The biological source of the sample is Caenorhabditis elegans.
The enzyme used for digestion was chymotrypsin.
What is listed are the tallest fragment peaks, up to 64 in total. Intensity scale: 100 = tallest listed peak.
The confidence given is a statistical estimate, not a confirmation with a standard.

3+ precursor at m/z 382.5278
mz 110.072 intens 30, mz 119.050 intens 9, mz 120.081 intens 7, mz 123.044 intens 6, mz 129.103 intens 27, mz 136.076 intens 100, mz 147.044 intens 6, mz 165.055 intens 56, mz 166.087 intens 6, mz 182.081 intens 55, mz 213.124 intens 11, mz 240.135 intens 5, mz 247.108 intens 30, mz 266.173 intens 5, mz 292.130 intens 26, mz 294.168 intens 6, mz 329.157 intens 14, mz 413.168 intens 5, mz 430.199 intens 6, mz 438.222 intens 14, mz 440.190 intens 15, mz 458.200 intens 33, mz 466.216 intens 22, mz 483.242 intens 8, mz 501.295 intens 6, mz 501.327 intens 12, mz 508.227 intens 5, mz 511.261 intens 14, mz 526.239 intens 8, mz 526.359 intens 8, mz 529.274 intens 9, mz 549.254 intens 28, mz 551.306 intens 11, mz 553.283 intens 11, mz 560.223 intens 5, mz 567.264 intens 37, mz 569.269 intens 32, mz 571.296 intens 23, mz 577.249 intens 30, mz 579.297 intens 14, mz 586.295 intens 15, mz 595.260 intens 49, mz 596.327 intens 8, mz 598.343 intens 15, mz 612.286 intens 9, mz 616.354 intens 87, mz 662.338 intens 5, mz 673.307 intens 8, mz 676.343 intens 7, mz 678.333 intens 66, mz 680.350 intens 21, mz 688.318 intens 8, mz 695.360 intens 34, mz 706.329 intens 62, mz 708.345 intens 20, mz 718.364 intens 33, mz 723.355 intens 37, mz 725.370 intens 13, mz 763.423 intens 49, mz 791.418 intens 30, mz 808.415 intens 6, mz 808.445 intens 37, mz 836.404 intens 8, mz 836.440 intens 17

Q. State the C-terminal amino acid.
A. Y, tyrosine.

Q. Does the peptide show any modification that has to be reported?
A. The answer is no.

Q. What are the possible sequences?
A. KEGDRHLQY
Assignment confidence: secure

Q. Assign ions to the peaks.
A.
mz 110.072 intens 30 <H immonium>, mz 119.050 intens 9 <?>, mz 120.081 intens 7 <?>, mz 123.044 intens 6 <?>, mz 129.103 intens 27 <?>, mz 136.076 intens 100 <Y immonium>, mz 147.044 intens 6 <?>, mz 165.055 intens 56 <?>, mz 166.087 intens 6 <?>, mz 182.081 intens 55 <y1>, mz 213.124 intens 11 <?>, mz 240.135 intens 5 <b2-H2O>, mz 247.108 intens 30 <?>, mz 266.173 intens 5 <?>, mz 292.130 intens 26 <y2-H2O>, mz 294.168 intens 6 <?>, mz 329.157 intens 14 <internal GDR>, mz 413.168 intens 5 <b4-NH3>, mz 430.199 intens 6 <b4>, mz 438.222 intens 14 <?>, mz 440.190 intens 15 <?>, mz 458.200 intens 33 <internal EGDR>, mz 466.216 intens 22 <internal GDRH>, mz 483.242 intens 8 <?>, mz 501.295 intens 6 <?>, mz 501.327 intens 12 <?>, mz 508.227 intens 5 <?>, mz 511.261 intens 14 <?>, mz 526.239 intens 8 <?>, mz 526.359 intens 8 <?>, mz 529.274 intens 9 <?>, mz 549.254 intens 28 <?>, mz 551.306 intens 11 <?>, mz 553.283 intens 11 <?>, mz 560.223 intens 5 <?>, mz 567.264 intens 37 <?>, mz 569.269 intens 32 <b5-NH3>, mz 571.296 intens 23 <?>, mz 577.249 intens 30 <?>, mz 579.297 intens 14 <?>, mz 586.295 intens 15 <b5>, mz 595.260 intens 49 <?>, mz 596.327 intens 8 <?>, mz 598.343 intens 15 <?>, mz 612.286 intens 9 <?>, mz 616.354 intens 87 <?>, mz 662.338 intens 5 <?>, mz 673.307 intens 8 <?>, mz 676.343 intens 7 <?>, mz 678.333 intens 66 <?>, mz 680.350 intens 21 <?>, mz 688.318 intens 8 <?>, mz 695.360 intens 34 <a6>, mz 706.329 intens 62 <b6-NH3>, mz 708.345 intens 20 <?>, mz 718.364 intens 33 <?>, mz 723.355 intens 37 <b6>, mz 725.370 intens 13 <?>, mz 763.423 intens 49 <?>, mz 791.418 intens 30 <?>, mz 808.415 intens 6 <?>, mz 808.445 intens 37 <a7>, mz 836.404 intens 8 <?>, mz 836.440 intens 17 <b7>